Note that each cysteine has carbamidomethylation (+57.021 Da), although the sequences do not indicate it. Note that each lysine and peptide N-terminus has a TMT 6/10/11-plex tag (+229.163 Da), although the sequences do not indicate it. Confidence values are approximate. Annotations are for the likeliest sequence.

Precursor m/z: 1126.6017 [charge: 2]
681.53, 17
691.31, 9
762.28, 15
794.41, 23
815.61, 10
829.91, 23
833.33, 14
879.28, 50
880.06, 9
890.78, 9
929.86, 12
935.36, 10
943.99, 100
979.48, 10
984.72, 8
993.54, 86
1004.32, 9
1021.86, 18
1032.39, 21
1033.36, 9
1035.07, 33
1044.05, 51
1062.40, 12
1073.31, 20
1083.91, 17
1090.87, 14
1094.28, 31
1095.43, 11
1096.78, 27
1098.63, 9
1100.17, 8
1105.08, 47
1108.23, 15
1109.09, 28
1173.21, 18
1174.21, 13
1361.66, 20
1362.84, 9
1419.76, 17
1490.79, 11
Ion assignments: b14^2 943.99 | b15^2 993.54 | b16^2 1044.05 | b13^2 879.28 | b12^2 829.91 | y7 794.41 | b9 1361.66 | y11 1419.76 | b5 762.28 | b6 833.33 | y12 1490.79 | b8 1004.32 | b4 691.31 | b9+i 1362.84
Top candidate: FENAAAGNKPEAVEVTF
Certainty: firm
Mods: only the fixed ones
Bond coverage: 11 of 16
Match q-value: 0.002
From protein: Actin-related protein 2/3 complex subunit 2 (Arpc2, Q9CVB6)
Protein positions: 19-35
Organism: Mus musculus
Precursor neutral mass: 2251.189 Da
Cleavage: one end was not made by the enzyme
Order not shown by the fragments: F1-A4, G7-N8, E11-A12

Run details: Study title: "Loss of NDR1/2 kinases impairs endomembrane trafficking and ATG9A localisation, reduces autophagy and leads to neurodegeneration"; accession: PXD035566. The sample under study is from Mus musculus. Conditions of this sample: strain: C57BL/6J background; material: hippocampus; time: postnatal day 20; extract: total proteome (phospho-enrichment flow-through), high-pH reversed-phase fraction; tmt mix: 5 control and 5 Ndr1/2 double knockout hippocampi; fraction: high-pH fraction 4. Protease for the digest: trypsin. Acquisition: CID on Orbitrap Eclipse. Fragments were measured at unit resolution, so match them within 0.5 m/z.